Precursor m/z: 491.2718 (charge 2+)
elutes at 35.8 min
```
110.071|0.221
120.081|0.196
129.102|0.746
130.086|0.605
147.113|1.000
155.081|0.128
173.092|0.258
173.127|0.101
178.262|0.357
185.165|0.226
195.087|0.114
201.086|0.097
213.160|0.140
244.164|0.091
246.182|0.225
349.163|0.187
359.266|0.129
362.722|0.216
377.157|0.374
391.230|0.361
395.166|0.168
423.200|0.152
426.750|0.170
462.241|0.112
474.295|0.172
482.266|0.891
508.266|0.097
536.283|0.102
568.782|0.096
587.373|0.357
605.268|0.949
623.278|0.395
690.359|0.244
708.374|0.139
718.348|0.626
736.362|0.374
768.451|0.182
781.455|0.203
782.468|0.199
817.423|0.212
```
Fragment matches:
y_1	147.113
y_2	246.182
y_3	359.266
y_4	474.295
y_5	587.373
y_6++	362.722
y_7	781.455
y_7++	391.230
y_8++	426.750
b_2	201.086
b_4	395.166
b_6	623.278
b_7	736.362
y_1-H2O	129.102
y_1-NH3	130.086
b_4-H2O	377.157
b_6-H2O	605.268
b_7-H2O	718.348
b_8-H2O	817.423
a_2	173.092
parent-H2O++	482.266
internal IV-CO	185.165
internal GH	195.087
internal IV	213.160
internal GHID	423.200
imm. H	110.071
Proposed sequence: EAGHIDIVK (prob. 0.99)
Backbone bonds with an ion: 8 of 8
From protein: Protein fem-1 homolog B (FEM1B, Q9UK73)
Protein positions: 196-204
Taxon: Homo sapiens

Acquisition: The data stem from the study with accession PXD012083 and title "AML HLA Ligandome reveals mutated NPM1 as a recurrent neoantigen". The sample under study is from Homo sapiens. Conditions of this sample: clinical group: acute myeloid leukemia; extract: HLA-bound peptides (immunoprecipitation). Protease digestion: not performed. The peptide ions were fragmented by HCD.